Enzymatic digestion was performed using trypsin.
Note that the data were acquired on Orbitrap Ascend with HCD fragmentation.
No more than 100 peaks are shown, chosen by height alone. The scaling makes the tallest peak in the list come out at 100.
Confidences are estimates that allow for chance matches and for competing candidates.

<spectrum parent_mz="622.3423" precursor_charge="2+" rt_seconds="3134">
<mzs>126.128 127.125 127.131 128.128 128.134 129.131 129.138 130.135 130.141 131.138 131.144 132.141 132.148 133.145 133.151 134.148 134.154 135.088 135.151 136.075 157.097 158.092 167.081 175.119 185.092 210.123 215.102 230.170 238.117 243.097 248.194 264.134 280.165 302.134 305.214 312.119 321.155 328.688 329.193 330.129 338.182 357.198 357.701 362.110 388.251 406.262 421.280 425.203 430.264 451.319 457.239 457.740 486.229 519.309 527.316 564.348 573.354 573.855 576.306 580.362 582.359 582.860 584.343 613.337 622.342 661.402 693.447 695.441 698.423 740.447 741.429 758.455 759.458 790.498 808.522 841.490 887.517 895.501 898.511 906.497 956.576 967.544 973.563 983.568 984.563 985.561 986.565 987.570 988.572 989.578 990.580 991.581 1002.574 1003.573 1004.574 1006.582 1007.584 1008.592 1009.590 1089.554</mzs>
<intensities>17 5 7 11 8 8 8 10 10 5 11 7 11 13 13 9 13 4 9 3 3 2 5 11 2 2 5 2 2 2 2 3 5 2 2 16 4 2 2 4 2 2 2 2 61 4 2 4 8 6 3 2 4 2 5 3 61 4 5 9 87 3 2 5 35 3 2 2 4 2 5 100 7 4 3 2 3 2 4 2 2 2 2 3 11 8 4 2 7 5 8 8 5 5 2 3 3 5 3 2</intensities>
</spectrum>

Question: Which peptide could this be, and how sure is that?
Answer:
#1 [TMTpro]-T[Phospho]PPLLYR [near certain, 99%]

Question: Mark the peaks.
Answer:
tag reporter 126.128
tag reporter 127.125
tag reporter 127.131
tag reporter 128.128
tag reporter 128.134
tag reporter 129.131
tag reporter 129.138
tag reporter 130.135
tag reporter 130.141
tag reporter 131.138
tag reporter 131.144
tag reporter 132.141
tag reporter 132.148
tag reporter 133.145
tag reporter 133.151
tag reporter 134.148
tag reporter 134.154
tag reporter 135.151
imm(Y) 136.075
y1-NH3 158.092
y1 175.119
tag ion 305.214
y2-NH3 321.155
y2 338.182
internal-PPLL 421.280
b1 486.229
y4 564.348
prec-H3PO4²⁺ 573.354
prec-H3PO4²⁺ 13C 573.855
b3-H3PO4 582.359
internal-PPLLY 584.343
prec-H2O²⁺ 613.337
prec²⁺ 622.342
y5 661.402
b4-H3PO4 695.441
y6-NH3 741.429
y6 758.455
y6 13C 759.458
b5-H3PO4 808.522
b5 906.497

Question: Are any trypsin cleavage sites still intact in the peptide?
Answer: There are none.